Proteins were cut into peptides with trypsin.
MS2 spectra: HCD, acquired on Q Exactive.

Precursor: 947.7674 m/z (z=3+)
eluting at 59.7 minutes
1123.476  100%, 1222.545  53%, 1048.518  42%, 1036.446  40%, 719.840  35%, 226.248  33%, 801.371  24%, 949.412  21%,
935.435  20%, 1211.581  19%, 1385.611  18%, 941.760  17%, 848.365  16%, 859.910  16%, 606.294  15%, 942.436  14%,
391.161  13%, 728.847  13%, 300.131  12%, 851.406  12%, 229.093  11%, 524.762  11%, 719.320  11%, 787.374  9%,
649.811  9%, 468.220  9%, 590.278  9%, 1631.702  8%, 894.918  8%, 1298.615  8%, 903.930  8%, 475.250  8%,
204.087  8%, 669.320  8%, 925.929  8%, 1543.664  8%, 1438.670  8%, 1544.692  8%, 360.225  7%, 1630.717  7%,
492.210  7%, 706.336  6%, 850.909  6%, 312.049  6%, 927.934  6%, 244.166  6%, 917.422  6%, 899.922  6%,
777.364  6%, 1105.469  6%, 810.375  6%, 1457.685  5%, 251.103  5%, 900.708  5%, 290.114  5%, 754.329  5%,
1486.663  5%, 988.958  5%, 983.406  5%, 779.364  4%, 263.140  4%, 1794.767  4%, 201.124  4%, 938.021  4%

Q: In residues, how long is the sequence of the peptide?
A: Residues: 27.

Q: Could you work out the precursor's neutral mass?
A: 2840.280 Da, found by subtracting 1.00728 from the m/z and multiplying the difference by 3.

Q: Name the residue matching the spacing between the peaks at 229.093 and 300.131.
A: The residue mass of alanine (A) is 71.037, which matches the gap of 71.038.

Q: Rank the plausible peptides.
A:
  NNAPAHTASAIYSGTYVSSTEEDDNVK | high

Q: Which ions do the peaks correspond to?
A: 360.225 [y3] | 475.250 [y4] | 590.278 [y5] | 719.320 [y6] | 848.365 [y7] | 949.412 [y8] | 1036.446 [y9] | 1123.476 [y10] | 1222.545 [y11] | 1385.611 [y12] | 1486.663 [y13] | 1543.664 [y14] | 1630.717 [y15] | 229.093 [b2] | 300.131 [b3] | 468.220 [b5] | 777.364 [b8] | 935.435 [b10] | 1048.518 [b11] | 524.762 [b11²⁺] | 1211.581 [b12] | 606.294 [b12²⁺] | 1298.615 [b13] | 649.811 [b13²⁺] | 728.847 [b15²⁺] | 810.375 [b16²⁺] | 859.910 [b17²⁺] | 1105.469 [y10-H2O] | 917.422 [b10-H2O] | 669.320 [b14-H2O²⁺] | 1438.670 [b15-H2O] | 719.840 [b15-H2O²⁺] | 801.371 [b16-H2O²⁺] | 850.909 [b17-H2O²⁺] | 851.406 [b17-NH3²⁺] | 894.918 [b18-NH3²⁺] | 988.958 [b20-NH3²⁺] | 941.760 [parent-H2O³⁺] | 251.103 [internal-YS] | 263.140 [internal-YV]

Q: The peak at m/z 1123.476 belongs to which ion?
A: Ion: y10. m/z: 1123.476. Corresponds to the last 10 residues (SSTEEDDNVK), charge 1+.

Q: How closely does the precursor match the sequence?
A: Error +2.4 ppm vs. calculated m/z 947.7652.